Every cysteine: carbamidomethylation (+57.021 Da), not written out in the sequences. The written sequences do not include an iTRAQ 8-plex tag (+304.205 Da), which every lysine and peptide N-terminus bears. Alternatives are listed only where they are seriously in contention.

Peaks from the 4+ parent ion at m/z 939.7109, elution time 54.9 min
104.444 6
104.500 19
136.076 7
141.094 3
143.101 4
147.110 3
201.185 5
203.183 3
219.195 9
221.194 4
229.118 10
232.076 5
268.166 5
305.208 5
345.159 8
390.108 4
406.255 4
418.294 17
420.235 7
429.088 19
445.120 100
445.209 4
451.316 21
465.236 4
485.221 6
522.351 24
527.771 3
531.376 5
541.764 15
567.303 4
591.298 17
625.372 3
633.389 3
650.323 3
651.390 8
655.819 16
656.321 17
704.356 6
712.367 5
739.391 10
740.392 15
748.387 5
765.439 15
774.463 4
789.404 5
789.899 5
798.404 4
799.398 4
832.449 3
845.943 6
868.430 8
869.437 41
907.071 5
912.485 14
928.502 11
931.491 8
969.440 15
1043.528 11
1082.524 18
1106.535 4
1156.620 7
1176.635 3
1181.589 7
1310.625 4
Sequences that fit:
- CGQFDGLVELATICALCNDSALDYNEAK | 0.90
Modifications: only the fixed ones; Formula: C146[13C]14H255N41[15N]2O54S3; Precursor mass error: +1.1 ppm; Share of listed intensity explained: 27%; Backbone bonds with an ion: 13 of 27; Protein: Sarcoplasmic/endoplasmic reticulum calcium ATPase 3 (Atp2a3, P18596); Protein positions: 404-431
Assignments:
- Y immonium, 136.076
- intact tag, 305.208
- internal-ICA, 345.159
- internal-CND, 390.108
- y1, 451.316
- b1, 465.236
- y2, 522.351
- y3-H2O, 633.389
- b3, 650.323
- y3, 651.390
- y4, 765.439
- y5, 928.502
- b6, 969.440
- y6, 1043.528
- b7, 1082.524
- y7, 1156.620
- b8, 1181.589
- b9, 1310.625

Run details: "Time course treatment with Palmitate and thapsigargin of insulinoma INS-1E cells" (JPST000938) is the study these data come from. The sample is from Rattus rattus. Experimental condition: material: INS-1E insulinoma cells; strain: INS-1E. The protease used was trypsin. The fragmentation method was HCD, and the measurements were made on LTQ Orbitrap Velos.